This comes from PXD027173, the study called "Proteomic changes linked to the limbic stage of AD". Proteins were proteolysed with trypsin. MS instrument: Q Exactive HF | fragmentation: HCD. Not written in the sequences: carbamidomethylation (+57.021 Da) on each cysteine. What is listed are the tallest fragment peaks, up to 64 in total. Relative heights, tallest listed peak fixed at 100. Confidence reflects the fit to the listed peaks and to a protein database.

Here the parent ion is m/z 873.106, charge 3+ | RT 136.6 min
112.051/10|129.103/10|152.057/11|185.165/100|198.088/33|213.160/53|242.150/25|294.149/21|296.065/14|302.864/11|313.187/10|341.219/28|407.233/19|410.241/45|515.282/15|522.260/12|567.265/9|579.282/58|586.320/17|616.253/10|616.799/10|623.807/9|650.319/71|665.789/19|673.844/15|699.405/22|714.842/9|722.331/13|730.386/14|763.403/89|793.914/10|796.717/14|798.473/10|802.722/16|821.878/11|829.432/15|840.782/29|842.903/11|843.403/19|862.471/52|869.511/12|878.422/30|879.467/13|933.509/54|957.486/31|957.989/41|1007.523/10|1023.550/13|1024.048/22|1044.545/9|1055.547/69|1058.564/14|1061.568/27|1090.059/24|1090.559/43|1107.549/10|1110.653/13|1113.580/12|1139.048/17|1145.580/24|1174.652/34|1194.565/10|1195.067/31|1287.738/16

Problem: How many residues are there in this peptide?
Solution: 24 amino acid residues.

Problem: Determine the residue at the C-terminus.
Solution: Lysine (K)

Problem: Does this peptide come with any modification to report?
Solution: Yes, specifically phosphorylation on S4 and oxidation on M23.

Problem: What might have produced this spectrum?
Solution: VLQS[Phospho]PVSSEDHAILQAVIAGDLM[Oxidation]K - 99%

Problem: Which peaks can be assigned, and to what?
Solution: [(294.15, "y2"), (407.23, "y3"), (522.26, "y4"), (579.28, "y5"), (650.32, "y6"), (763.40, "y7"), (862.47, "y8"), (933.51, "y9"), (1061.57, "y10"), (1174.65, "y11"), (1287.74, "y12"), (957.49, "y18(2+)"), (1055.55, "y20(2+)"), (1139.05, "y21(2+)"), (213.16, "b2"), (341.22, "b3"), (665.79, "b12(2+)"), (722.33, "b13(2+)"), (842.90, "b15(2+)"), (878.42, "b16(2+)"), (129.10, "y1-18"), (515.28, "y5-64"), (586.32, "y6-64"), (699.41, "y7-64"), (798.47, "y8-64"), (869.51, "y9-64"), (1044.55, "y10-17"), (1110.65, "y11-64"), (1023.55, "y20-64(2+)"), (1090.06, "y21-98(2+)"), (1194.57, "y22-17(2+)"), (410.24, "b4-98"), (616.80, "b12-98(2+)"), (793.91, "b15-98(2+)"), (829.43, "b16-98(2+)"), (185.17, "a2"), (242.15, "internal LQ"), (296.07, "internal QS[Phospho]"), (313.19, "internal LQA"), (843.40, "b15(2+)+i"), (957.99, "y18(2+)+i"), (1024.05, "y20-64(2+)+i"), (1090.56, "y21-98(2+)+i")]

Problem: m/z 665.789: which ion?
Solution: The peak at m/z 665.789 belongs to b12(2+), i.e. the first 12 residues (VLQSPVSSEDHA), charge 2+.

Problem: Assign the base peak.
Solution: The m/z 185.165 peak is a2, meaning the first 2 residues (VL), charge 1+, minus CO.